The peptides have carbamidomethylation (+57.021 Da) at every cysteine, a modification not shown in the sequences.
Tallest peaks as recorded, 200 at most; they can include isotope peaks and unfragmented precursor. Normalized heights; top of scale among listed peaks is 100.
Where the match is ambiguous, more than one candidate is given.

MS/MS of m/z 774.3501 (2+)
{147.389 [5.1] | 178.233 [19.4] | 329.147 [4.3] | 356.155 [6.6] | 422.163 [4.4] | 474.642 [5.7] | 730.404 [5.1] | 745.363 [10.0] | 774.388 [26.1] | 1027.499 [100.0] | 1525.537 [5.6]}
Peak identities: y7 = 745.363, y11 = 1027.499, b4-H2O = 356.155
Call: NSTAM(+15.99)PGGAPPSMASR (confidence 60%); alternatively anything else (confidence 40%)

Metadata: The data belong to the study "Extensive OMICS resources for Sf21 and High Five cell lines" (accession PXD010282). Organisms in this study: Spodoptera frugiperda and Trichoplusia ni. The sample: strain: High Five; material: cells; extract: tryptic peptides, high pH reversed-phase prefractionated; method: MaxQuant Andromeda peak list, HCD FTMS. Enzyme: trypsin. Note that fragments of known charge are reported as if singly charged.